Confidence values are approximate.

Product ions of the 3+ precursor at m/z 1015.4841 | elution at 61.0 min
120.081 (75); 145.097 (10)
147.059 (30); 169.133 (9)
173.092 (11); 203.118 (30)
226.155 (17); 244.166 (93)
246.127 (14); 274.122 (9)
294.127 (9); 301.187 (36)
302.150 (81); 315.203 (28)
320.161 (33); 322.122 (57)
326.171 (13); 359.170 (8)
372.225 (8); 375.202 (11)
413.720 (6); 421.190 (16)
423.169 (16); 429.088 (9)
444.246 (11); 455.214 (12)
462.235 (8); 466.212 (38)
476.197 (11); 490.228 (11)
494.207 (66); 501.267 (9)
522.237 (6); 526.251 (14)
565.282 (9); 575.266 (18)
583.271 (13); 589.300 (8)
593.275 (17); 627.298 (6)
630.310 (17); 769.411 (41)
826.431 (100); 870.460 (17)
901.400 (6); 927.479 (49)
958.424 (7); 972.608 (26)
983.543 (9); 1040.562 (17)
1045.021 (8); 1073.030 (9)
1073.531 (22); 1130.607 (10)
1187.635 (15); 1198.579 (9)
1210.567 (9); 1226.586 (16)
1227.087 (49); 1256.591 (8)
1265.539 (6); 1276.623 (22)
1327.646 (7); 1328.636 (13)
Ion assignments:
y3 +PKG 301.187
y4 +A 372.225
y5 +E 501.267
y6 +E 630.310
y8 +PV 826.431
y8 2+ 413.720
y9 +T 927.479
y10 +L 1040.562
y11 +F 1187.635
y19 2+ 1073.030
y22 2+ +GSY 1226.586
b4 494.207
b5 +V 593.275
b11 1210.567
b4-H2O 476.197
b5-H2O 575.266
a4 466.212
a5 565.282
int. PVE 326.171
int. PVEE 455.214
int. PVEEA 526.251
F immonium 120.081
y19 2+ 13C 1073.531
Proposed sequence: [+43.0058]-ATFMVGSYGPRPEEYEFLTPVEEAPKG
P(correct): 0.90
Formula: C138H202N32O44S | Calculated mass: 3043.4273 Da

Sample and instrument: Species sampled: Homo sapiens. Sample details: clinical group: histologically normal; time: adult; material: platelets; extract: SDS-PAGE gel protein fractionation; method: gel fractionation, LTQ Orbitrap Velos; fraction: 13. Method used for fragmentation: HCD.